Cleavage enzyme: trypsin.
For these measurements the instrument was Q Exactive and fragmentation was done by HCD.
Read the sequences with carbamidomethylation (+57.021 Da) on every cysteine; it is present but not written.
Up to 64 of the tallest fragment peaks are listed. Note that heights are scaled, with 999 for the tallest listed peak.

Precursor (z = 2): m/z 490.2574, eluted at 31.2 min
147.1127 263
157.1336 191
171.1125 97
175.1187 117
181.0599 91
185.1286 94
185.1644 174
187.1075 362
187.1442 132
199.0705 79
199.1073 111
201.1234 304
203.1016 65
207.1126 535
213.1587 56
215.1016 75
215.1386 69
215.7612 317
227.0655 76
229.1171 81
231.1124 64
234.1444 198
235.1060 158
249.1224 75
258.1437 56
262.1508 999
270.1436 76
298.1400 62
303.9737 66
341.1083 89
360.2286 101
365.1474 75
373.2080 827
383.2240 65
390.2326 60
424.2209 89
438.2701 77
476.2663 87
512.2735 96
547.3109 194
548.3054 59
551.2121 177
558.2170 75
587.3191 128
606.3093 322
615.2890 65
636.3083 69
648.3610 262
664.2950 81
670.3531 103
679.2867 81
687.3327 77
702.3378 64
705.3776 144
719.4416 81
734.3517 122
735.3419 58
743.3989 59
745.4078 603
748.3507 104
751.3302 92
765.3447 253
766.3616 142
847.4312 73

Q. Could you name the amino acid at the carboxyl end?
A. K, that is, lysine.

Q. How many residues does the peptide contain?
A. 9 residues in total.

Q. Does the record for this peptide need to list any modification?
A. No, none to report.

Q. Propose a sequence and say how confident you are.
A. YAPTALESK
ID confidence: 99%

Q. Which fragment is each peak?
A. y1 = 147.1127, a2 = 207.1126, y2 = 234.1444, b2 = 235.1060, int(APT) = 270.1436, y7^2 = 373.2080, y4 = 476.2663, int(PTALE) = 512.2735, y5 = 547.3109, y6 = 648.3610, y7 = 745.4078

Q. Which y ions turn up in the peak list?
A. y1, y2, y4, y5, y6 and y7.

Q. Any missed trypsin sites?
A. Zero.

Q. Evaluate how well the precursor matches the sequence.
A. A theoretical m/z of 490.2584 puts the error at -2.0 ppm.

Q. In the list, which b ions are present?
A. b2.